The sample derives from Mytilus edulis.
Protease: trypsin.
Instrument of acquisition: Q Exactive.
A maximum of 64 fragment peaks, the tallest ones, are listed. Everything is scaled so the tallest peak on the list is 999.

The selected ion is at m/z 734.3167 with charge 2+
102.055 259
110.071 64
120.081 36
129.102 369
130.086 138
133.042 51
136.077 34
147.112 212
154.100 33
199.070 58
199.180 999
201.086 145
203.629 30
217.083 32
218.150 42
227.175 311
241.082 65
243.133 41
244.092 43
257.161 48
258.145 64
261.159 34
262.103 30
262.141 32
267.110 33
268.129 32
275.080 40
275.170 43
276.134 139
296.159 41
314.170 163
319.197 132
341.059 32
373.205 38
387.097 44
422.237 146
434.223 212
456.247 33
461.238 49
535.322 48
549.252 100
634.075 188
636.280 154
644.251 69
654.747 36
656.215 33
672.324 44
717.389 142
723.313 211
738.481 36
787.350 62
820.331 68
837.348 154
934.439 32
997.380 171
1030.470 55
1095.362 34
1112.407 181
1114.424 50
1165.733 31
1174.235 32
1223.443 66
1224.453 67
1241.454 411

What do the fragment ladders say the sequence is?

The neutral mass calculated from the precursor m/z 734.3167 and charge 2+ is 1466.619 Da.

From a start of water plus a proton (19.018), the y ions read from the C-terminal end:
y1 147.112: +128.094 = K
y2 218.150: +71.038 = A
y3 319.197: +101.047 = T
y4 434.223: +115.026 = D
y5 549.252: +115.029 = D
y6 636.280: +87.028 = S
y7 723.313: +87.033 = S
y8 837.348: +114.035 = N
y9 997.380: +160.032 = C(+57.02)
y10 1112.407: +115.027 = D
y11 1241.454: +129.047 = E
Step from the final y ion to the whole peptide (MH+): 226.17 = tentatively L/I + L/I

From these steps alone: [226.17]EDC[Carbamidomethyl]NSSDDTAK.

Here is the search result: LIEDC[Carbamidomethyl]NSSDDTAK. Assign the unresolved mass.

The gap of 226.17 is LI, calculated 226.168.
The whole peptide comes to 1466.620 Da, against 1466.619 measured.

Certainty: very high
Fragment annotation: imm(E) = 102.055, y1-H2O = 129.102, y1-NH3 = 130.086, imm(C(cam)) = 133.042, y1 = 147.112, int. DT-H2O = 199.070, a2 = 199.180, int. DT = 217.083, y2 = 218.150, b2 = 227.175, int. IE = 243.133, int. C[Carbamidomethyl]N = 275.080, y3 = 319.197, y4 = 434.223, y5 = 549.252, y6 = 636.280, y7 = 723.313, y8-NH3 = 820.331, y8 = 837.348, y9 = 997.380, y10 = 1112.407, y11-H2O = 1223.443, y11-H2O iso1 = 1224.453, y11 = 1241.454